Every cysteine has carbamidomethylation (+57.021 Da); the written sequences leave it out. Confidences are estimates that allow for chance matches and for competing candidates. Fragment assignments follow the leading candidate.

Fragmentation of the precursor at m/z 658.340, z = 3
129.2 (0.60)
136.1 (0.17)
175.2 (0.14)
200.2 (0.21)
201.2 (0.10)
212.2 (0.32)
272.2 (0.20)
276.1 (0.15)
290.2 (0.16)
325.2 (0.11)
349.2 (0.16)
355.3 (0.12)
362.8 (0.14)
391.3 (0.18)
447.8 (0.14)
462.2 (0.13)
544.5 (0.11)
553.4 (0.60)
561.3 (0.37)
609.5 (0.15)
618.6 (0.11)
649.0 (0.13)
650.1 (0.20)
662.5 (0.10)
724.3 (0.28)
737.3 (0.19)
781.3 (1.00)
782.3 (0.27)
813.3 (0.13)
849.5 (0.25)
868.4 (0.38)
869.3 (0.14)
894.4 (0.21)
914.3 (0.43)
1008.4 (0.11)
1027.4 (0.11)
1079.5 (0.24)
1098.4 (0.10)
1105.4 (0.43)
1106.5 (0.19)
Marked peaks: 136.1 [immonium Y], 175.2 [y1], 276.1 [b2], 362.8 [y6^2], 391.3 [y7^2], 447.8 [y8^2], 553.4 [y10^2], 561.3 [y5], 618.6 [y11^2], 724.3 [y6], 737.3 [b6], 781.3 [y7], 782.3 [y7 M+1], 849.5 [y15^2], 868.4 [b7], 869.3 [b7 M+1], 894.4 [y8], 1008.4 [y9], 1079.5 [b9], 1105.4 [y10], 1106.5 [y10 M+1]
Interpretation: FKGQYLMPNIGYGSNKR (confident, 99%)
Modifications: none | Chemical formula: C89H137N25O24S | Monoisotopic mass: 1971.9989 Da | Bonds covered: 9 of 16 | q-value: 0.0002 | Observed mass: 1971.998 Da

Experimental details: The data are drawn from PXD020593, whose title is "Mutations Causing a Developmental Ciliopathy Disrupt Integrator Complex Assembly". The study's record names Drosophila melanogaster and Homo sapiens. Enzyme used for proteolysis: trypsin. Instrument of acquisition: Orbitrap Fusion. MS2 resolution: low (0.5 m/z tolerance).